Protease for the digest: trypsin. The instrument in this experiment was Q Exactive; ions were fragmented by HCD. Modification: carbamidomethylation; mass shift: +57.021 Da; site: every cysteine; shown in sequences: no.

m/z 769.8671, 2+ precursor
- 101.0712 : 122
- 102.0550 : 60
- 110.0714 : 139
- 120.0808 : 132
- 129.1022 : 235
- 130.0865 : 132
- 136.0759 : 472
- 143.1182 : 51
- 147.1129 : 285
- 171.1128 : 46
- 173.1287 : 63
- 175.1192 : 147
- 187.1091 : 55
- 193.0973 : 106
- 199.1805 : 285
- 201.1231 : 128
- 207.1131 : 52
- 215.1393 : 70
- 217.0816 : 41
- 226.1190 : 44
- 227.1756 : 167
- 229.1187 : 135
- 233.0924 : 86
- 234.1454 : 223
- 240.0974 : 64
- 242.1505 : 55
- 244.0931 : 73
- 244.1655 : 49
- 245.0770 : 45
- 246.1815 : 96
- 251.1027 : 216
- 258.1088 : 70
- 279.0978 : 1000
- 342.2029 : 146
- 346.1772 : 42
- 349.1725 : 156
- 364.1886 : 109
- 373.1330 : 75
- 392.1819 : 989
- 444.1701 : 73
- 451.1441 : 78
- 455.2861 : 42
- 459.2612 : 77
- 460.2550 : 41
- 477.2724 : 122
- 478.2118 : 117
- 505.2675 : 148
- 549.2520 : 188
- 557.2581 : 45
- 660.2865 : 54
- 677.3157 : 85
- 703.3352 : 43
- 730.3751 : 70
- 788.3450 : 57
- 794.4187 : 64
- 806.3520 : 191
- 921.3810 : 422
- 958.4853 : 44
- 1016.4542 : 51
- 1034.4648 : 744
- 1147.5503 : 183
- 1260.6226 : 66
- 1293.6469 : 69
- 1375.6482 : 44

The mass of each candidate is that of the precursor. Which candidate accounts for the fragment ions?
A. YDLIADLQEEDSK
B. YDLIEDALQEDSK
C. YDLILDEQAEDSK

Pick C, YDLILDEQAEDSK. The counts of b and y ions that match are 11 for A, 11 for B and 15 for C.

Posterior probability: 99%
Interpreted peaks:
279.0978,b2
392.1819,b3
1034.4648,y9
136.0759,imm(Y)
921.3810,y8
147.1129,y1
199.1805,int(LI-CO)
129.1022,y1-H2O
234.1454,y2
251.1027,a2
806.3520,y7
549.2520,y5
1147.5503,y10
227.1756,int(LI)
349.1725,y3
505.2675,b4
342.2029,int(DLI)
229.1187,int(DL)
130.0865,y1-NH3
201.1231,int(DL-CO)
477.2724,a4
101.0712,imm(Q)
478.2118,y4
364.1886,a3
677.3157,y6
373.1330,int(DEQ)
444.1701,int(DEQA)
258.1088,int(EQ)
1260.6226,y11
240.0974,int(EQ-H2O)
102.0550,imm(E)
788.3450,y7-H2O
660.2865,y6-NH3
1016.4542,y9-H2O
245.0770,int(DE)
1375.6482,y12
455.2861,int(DLIL)
217.0816,int(DE-CO)